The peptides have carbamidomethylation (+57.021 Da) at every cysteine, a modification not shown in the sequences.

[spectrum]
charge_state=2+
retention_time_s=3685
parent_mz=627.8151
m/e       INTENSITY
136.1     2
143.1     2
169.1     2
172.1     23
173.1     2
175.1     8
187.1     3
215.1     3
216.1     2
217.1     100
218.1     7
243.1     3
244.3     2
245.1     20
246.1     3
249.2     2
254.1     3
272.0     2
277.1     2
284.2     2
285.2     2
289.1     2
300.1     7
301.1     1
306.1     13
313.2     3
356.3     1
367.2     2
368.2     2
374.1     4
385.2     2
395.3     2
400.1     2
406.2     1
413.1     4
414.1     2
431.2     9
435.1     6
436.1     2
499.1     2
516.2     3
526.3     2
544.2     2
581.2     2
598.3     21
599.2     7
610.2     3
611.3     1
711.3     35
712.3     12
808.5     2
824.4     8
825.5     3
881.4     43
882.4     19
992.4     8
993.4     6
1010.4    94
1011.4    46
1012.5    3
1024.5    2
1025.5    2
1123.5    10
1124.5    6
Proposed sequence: MIEGILYEMR
Reliability: firm, 99%
Could also be: nothing close
Mass error: +0.7 ppm | Intensity explained: 81% | Backbone bonds with an ion: 9 of 9 | Taxon: Homo sapiens | Measured neutral mass: 1253.616 Da
Annotated peaks: 136.1 -> immonium Y, 175.1 -> y1, 217.1 -> a2, 245.1 -> b2, 289.1 -> y2-NH3, 306.1 -> y2, 374.1 -> b3, 413.1 -> b4-H2O, 431.2 -> b4, 435.1 -> y3, 436.1 -> y3 iso1, 516.2 -> a5, 544.2 -> b5, 581.2 -> y4-NH3, 598.3 -> y4, 599.2 -> y4 iso1, 711.3 -> y5, 712.3 -> y5 iso1, 824.4 -> y6, 825.5 -> y6 iso1, 881.4 -> y7, 882.4 -> y7 iso1, 992.4 -> y8-H2O, 1010.4 -> y8, 1011.4 -> y8 iso1, 1123.5 -> y9, 1124.5 -> y9 iso1

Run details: The sample is from Homo sapiens. Sample details: material: skeletal muscle biopsy; clinical group: healthy (no neuromuscular disorder); extract: whole tissue protein lysate, tryptic digest. The digesting enzyme was trypsin. Run on Orbitrap Fusion Lumos, fragmented with HCD. Fragment m/z values are accurate only to about 0.5.